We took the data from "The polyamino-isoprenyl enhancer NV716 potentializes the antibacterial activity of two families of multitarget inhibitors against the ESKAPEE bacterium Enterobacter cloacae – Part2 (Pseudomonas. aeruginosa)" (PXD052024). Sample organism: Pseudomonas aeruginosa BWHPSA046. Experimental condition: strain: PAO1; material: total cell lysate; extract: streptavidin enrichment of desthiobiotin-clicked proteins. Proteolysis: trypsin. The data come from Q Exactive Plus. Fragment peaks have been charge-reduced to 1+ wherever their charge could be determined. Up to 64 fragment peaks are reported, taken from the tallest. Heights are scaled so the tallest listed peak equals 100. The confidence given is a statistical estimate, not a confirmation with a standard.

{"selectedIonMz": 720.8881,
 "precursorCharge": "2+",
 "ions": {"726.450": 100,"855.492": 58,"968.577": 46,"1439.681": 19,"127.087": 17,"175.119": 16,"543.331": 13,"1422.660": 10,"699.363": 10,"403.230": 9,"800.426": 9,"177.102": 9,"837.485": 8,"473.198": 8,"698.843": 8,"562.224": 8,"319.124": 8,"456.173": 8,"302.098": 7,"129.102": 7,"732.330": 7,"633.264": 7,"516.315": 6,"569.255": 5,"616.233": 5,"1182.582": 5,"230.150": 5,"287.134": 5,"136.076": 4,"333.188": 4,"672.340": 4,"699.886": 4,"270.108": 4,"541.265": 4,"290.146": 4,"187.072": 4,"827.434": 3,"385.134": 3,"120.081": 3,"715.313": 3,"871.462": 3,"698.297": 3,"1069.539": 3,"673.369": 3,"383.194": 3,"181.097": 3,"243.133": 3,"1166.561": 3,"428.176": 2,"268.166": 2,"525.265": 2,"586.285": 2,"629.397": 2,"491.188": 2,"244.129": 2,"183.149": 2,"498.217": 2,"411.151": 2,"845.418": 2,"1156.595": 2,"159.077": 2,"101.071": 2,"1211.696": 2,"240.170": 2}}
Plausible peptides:
#1 ADDK[+43.0058]LEPIILDR (0.90)
Monoisotopic mass: 1439.7620 Da; Backbone bonds with an ion: 10 of 11; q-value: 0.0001; Protein: Elongation factor P (efp, Q9HZZ2); Taxon: Pseudomonas aeruginosa
Fragment matches:
y6	726.450
y7	855.492
y8	968.577
y1	175.119
y3	403.230
y7-H2O	837.485
b4	473.198
b4-NH3	456.173
b3	302.098
y4	516.315
b5-NH3	569.255
DK[+43.0058] internal	287.134
y2	290.146
b2	187.072
b6-NH3	698.297
LE internal	243.133
b5	586.285
y5	629.397
a2	159.077